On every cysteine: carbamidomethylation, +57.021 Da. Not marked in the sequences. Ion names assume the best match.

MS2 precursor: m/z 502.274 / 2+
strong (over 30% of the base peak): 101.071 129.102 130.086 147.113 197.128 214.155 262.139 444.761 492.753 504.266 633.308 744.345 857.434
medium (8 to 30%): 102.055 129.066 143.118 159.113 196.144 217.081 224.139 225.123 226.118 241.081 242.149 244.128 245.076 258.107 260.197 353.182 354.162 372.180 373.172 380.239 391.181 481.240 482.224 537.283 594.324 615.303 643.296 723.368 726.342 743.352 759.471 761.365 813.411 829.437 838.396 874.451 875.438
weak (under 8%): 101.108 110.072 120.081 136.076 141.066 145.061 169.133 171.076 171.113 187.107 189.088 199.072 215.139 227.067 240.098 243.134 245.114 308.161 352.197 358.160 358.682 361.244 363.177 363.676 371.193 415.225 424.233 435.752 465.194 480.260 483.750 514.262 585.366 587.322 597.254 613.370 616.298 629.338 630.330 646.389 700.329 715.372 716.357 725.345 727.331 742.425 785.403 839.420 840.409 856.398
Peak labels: y1 = 147.113, y1-H2O = 129.102, y1-NH3 = 130.086, b6 = 744.345, b7 = 857.434, y7++ = 444.761, y6++ = 380.239, a7 = 829.437, a2 = 217.081, b2 = 245.076, b6-H2O = 726.342, immonium E = 102.055, y2 = 260.197, y6 = 759.471, b7-H2O = 839.420, y3 = 361.244, b6-NH3 = 727.331, a6 = 716.357, b6-H2O++ = 363.676, b3 = 358.160, b4 = 514.262, immonium K = 101.108, y7-H2O++ = 435.752, b7-NH3 = 840.409, y5 = 646.389, b2-H2O = 227.067
Best candidate: DELRETLK
Confidence: confident, 99%
Monoisotopic mass: 1002.5346 Da; Explained intensity: 38%; Bond coverage: 7 of 7; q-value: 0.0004; Neutral mass: 1002.533 Da; Residues the ladder does not order: none
Another precursor seems to contribute: QLQELEDK, charge 2, m/z 501.76; its peaks: b2 = 242.149, y2 = 262.139, y3 = 391.181, y4 = 504.266, y5 = 633.308, y6 = 761.365, b7 = 856.398, y7 = 874.451

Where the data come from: organism=Homo sapiens. Sarkosyl-insoluble pellets dissolved in hexafluoroisopropanol, dried, reduced/alkylated in urea, digested with Lys-C then trypsin, desalted on C18/Poros R3 stage tips; label-free LC-MS/MS on Q Exactive Plus Orbitrap. Protease used: trypsin. The fragments were produced by HCD.